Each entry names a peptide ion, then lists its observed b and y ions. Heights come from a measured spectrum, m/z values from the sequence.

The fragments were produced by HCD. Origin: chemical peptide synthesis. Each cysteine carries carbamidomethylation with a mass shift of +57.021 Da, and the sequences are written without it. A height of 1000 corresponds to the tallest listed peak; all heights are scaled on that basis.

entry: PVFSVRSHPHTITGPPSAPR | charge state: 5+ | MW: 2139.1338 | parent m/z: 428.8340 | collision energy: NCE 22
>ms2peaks
910.489 4 <b8>,
758.905 33 <b14²⁺>,
679.870 7 <b12²⁺>,
624.346 11 <y6>,
623.328 38 <b11²⁺>,
599.985 2 <b17³⁺>,
572.804 19 <b10²⁺>,
538.623 16 <b15³⁺>,
530.297 4 <b5>,
527.294 539 <y5>,
506.272 1000 <b14³⁺>,
487.265 50 <b13³⁺>,
485.588 36 <y14³⁺>,
455.748 42 <b8²⁺>,
453.582 52 <b12³⁺>,
448.253 9 <y9²⁺>,
430.241 260 <y4>,
415.888 139 <b11³⁺>,
410.891 3 <y12³⁺>,
382.205 23 <b10³⁺>,
343.703 2 <b6²⁺>,
343.209 64 <y3>,
312.677 36 <y6²⁺>,
304.168 18 <b8³⁺>,
272.172 88 <y2>,
264.150 39 <y5²⁺>,
197.128 53 <b2>,
175.119 15 <y1>,
172.108 3 <y3²⁺>,
136.589 6 <y2²⁺>

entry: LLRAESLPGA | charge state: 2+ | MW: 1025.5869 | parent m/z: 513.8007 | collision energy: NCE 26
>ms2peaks
937.547 14 <b9>,
800.426 9 <y8>,
783.472 1000 <b7>,
670.388 59 <b6>,
583.356 19 <b5>,
469.277 15 <b9²⁺>,
440.766 18 <b8²⁺>,
392.240 12 <b7²⁺>,
357.213 9 <y4>,
335.698 3 <b6²⁺>,
244.129 864 <y3>,
227.175 4 <b2>,
147.076 3 <y2>

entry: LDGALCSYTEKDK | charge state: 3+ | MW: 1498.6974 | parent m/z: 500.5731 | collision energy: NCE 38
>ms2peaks
1143.535 197 <y9>,
1030.451 984 <y8>,
870.420 1000 <y7>,
783.388 438 <y6>,
636.300 72 <y11²⁺>,
620.325 729 <y5>,
572.271 148 <y9²⁺>,
519.277 311 <y4>,
515.729 304 <y8²⁺>,
390.235 588 <y3>,
357.177 247 <b4>,
286.140 240 <b3>,
262.140 473 <y2>,
229.118 372 <b2>,
147.113 281 <y1>

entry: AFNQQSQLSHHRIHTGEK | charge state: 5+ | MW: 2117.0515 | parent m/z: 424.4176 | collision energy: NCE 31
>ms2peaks
977.528 63 <y8>,
765.400 60 <y13²⁺>,
721.884 48 <y12²⁺>,
684.367 68 <y6>,
657.855 890 <y11²⁺>,
601.313 1000 <y10²⁺>,
589.273 62 <b5>,
571.283 149 <y5>,
557.797 526 <y9²⁺>,
510.603 511 <y13³⁺>,
489.267 916 <y8²⁺>,
481.592 55 <y12³⁺>,
461.214 286 <b4>,
438.906 712 <y11³⁺>,
434.225 301 <y4>,
420.738 165 <y7²⁺>,
401.211 488 <y10³⁺>,
372.200 255 <y9³⁺>,
333.156 198 <b3>,
326.514 57 <y8³⁺>,
276.155 38 <y2>,
219.113 526 <b2>,
147.113 450 <y1>

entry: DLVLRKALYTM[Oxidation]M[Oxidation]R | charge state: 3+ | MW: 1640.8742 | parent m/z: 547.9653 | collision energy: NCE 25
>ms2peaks
1072.651 10 <b9>,
917.422 27 <y7>,
909.588 39 <b8>,
846.385 108 <y6>,
796.504 58 <b7>,
763.931 11 <y12²⁺>,
734.389 16 <b12²⁺>,
733.301 302 <y5>,
725.467 103 <b6>,
707.389 1000 <y11²⁺>,
660.871 17 <b11²⁺>,
657.855 594 <y10²⁺>,
601.313 100 <y9²⁺>,
597.372 33 <b5>,
587.353 25 <b10²⁺>,
570.237 378 <y4>,
536.829 118 <b9²⁺>,
523.262 49 <y8²⁺>,
469.190 80 <y3>,
459.215 47 <y7²⁺>,
455.298 267 <b8²⁺>,
441.271 16 <b4>,
423.696 72 <y6²⁺>,
398.756 170 <b7²⁺>,
367.154 140 <y5²⁺>,
363.237 15 <b6²⁺>,
328.187 256 <b3>,
322.154 31 <y2>,
285.622 59 <y4²⁺>,
229.118 950 <b2>,
175.119 37 <y1>

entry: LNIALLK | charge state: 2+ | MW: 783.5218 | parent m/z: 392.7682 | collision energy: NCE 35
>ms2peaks
671.445 667 <y6>,
557.402 492 <y5>,
444.318 711 <y4>,
412.255 378 <b4>,
373.281 358 <y3>,
341.218 99 <b3>,
260.197 743 <y2>,
228.134 1000 <b2>,
147.113 665 <y1>

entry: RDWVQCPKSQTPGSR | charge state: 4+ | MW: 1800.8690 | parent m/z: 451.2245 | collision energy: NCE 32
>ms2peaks
957.511 25 <y9>,
845.372 212 <b6>,
732.363 108 <y7>,
685.342 312 <b5>,
645.331 28 <y6>,
643.309 96 <b10²⁺>,
623.304 14 <y11²⁺>,
579.280 106 <b9²⁺>,
559.275 50 <y10²⁺>,
557.283 354 <b4>,
517.273 46 <y5>,
479.259 98 <y9²⁺>,
458.215 249 <b3>,
430.733 34 <y8²⁺>,
423.190 31 <b6²⁺>,
416.225 1000 <y4>,
343.174 46 <b5²⁺>,
319.172 304 <y3>,
279.145 26 <b4²⁺>,
272.135 113 <b2>,
262.151 65 <y2>,
259.140 41 <y5²⁺>,
229.611 20 <b3²⁺>,
208.616 258 <y4²⁺>,
175.119 165 <y1>

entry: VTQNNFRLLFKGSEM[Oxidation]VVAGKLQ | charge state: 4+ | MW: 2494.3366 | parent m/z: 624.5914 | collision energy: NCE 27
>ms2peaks
940.988 188 <b16²⁺>,
891.454 244 <b15²⁺>,
817.936 40 <b14²⁺>,
799.430 861 <y21³⁺>,
765.747 1000 <y20³⁺>,
753.415 47 <b13²⁺>,
723.061 206 <y19³⁺>,
714.451 35 <y7>,
705.376 81 <y13²⁺>,
685.047 40 <y18³⁺>,
647.033 47 <y17³⁺>,
615.382 206 <y6>,
594.638 163 <b15³⁺>,
516.314 537 <y5>,
445.277 210 <y4>,
388.255 23 <y3>,
308.195 72 <y6²⁺>,
260.160 118 <y2>,
201.123 229 <b2>,
147.076 354 <y1>

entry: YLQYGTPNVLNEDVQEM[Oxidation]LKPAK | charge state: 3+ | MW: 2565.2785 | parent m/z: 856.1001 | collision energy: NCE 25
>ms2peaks
1530.783 69 <y13>,
1417.699 52 <y12>,
1145.573 239 <y20²⁺>,
1081.544 678 <y19²⁺>,
1000.012 662 <y18²⁺>,
971.501 198 <y17²⁺>,
960.518 56 <y8>,
937.441 157 <b8>,
920.977 1000 <y16²⁺>,
823.398 37 <b7>,
765.895 81 <y13²⁺>,
726.346 95 <b6>,
709.353 56 <y12²⁺>,
568.277 129 <b4>,
443.298 42 <y4>,
405.213 531 <b3>,
315.203 251 <y3>,
277.155 335 <b2>,
147.113 54 <y1>

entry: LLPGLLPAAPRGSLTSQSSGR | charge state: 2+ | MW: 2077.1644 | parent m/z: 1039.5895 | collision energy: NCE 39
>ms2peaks
1544.916 68 <b16>,
1471.761 135 <y15>,
983.047 104 <y20²⁺>,
979.480 249 <y10>,
926.505 1000 <y19²⁺>,
922.459 94 <y9>,
792.926 77 <y16²⁺>,
736.384 324 <y15²⁺>,
652.339 151 <y13²⁺>,
621.295 81 <y6>,
616.821 140 <y12²⁺>,
494.334 290 <b5>,
406.204 178 <y4>,
381.250 884 <b4>,
232.140 64 <y2>,
227.175 209 <b2>,
175.119 438 <y1>

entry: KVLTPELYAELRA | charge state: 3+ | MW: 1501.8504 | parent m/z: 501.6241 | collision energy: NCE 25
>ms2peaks
1144.625 7 <b10>,
1015.582 14 <b9>,
964.510 11 <y8>,
944.545 111 <b8>,
835.467 100 <y7>,
781.482 752 <b7>,
722.383 607 <y6>,
707.409 19 <b12²⁺>,
668.398 706 <b6>,
581.809 26 <y10²⁺>,
572.816 6 <b10²⁺>,
559.320 1000 <y5>,
539.355 36 <b5>,
531.285 66 <y9²⁺>,
508.295 49 <b9²⁺>,
488.283 506 <y4>,
472.776 76 <b8²⁺>,
442.302 144 <b4>,
418.237 72 <y7²⁺>,
391.245 91 <b7²⁺>,
361.695 333 <y6²⁺>,
359.240 225 <y3>,
341.255 49 <b3>,
334.703 68 <b6²⁺>,
280.164 112 <y5²⁺>,
270.181 9 <b5²⁺>,
246.156 38 <y2>,
244.645 7 <y4²⁺>

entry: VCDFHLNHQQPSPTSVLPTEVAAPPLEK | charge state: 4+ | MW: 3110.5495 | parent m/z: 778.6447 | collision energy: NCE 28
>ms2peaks
1463.648 17 <b12>,
1279.564 59 <b10>,
1264.715 7 <y12>,
1229.595 6 <b22²⁺>,
1194.076 7 <b21²⁺>,
1151.631 235 <y11>,
1144.542 81 <b20²⁺>,
1080.021 19 <b19²⁺>,
1054.578 54 <y10>,
1023.447 15 <b8>,
980.970 629 <b17²⁺>,
953.530 85 <y9>,
924.428 341 <b16²⁺>,
886.388 10 <b7>,
874.894 165 <b15²⁺>,
831.378 52 <b14²⁺>,
824.488 195 <y8>,
796.386 10 <b21³⁺>,
772.345 22 <b6>,
763.364 21 <b20³⁺>,
732.328 82 <b12²⁺>,
725.419 517 <y7>,
720.349 19 <b19³⁺>,
688.812 6 <b11²⁺>,
686.667 13 <b18³⁺>,
659.261 19 <b5>,
654.382 396 <y6>,
640.285 88 <b10²⁺>,
632.861 56 <y12²⁺>,
616.621 21 <b16³⁺>,
583.345 1000 <y5>,
576.319 528 <y11²⁺>,
554.588 13 <b14³⁺>,
522.202 8 <b4>,
512.227 4 <b8²⁺>,
488.554 10 <b12³⁺>,
486.292 58 <y4>,
477.269 4 <y9²⁺>,
412.747 20 <y8²⁺>,
389.239 9 <y3>,
375.133 18 <b3>,
327.695 10 <y6²⁺>,
292.176 31 <y5²⁺>,
276.155 32 <y2>,
260.106 16 <b2>,
147.113 33 <y1>

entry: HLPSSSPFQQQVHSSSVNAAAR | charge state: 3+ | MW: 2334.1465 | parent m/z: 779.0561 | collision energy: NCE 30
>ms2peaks
1726.862 4 <y16>,
1482.741 8 <y14>,
1354.682 24 <y13>,
1336.664 11 <b12>,
1237.596 4 <b11>,
1226.624 33 <y12>,
1109.537 7 <b10>,
1099.551 48 <y21²⁺>,
1098.565 45 <y11>,
1043.009 1000 <y20²⁺>,
999.497 131 <y10>,
994.483 36 <y19²⁺>,
981.479 12 <b9>,
950.967 39 <y18²⁺>,
907.451 40 <y17²⁺>,
863.935 133 <y16²⁺>,
862.438 91 <y9>,
853.420 9 <b8>,
815.408 7 <y15²⁺>,
775.406 45 <y8>,
741.874 8 <y14²⁺>,
737.365 9 <b13²⁺>,
688.374 20 <y7>,
668.836 12 <b12²⁺>,
619.302 8 <b11²⁺>,
613.815 3 <y12²⁺>,
609.299 9 <b6>,
601.342 4 <y6>,
555.272 4 <b10²⁺>,
549.786 4 <y11²⁺>,
522.267 3 <b5>,
502.273 21 <y5>,
500.252 24 <y10²⁺>,
491.243 10 <b9²⁺>,
435.235 4 <b4>,
388.230 11 <y4>,
317.193 12 <y3>,
251.150 721 <b2>,
246.156 11 <y2>,
175.119 21 <y1>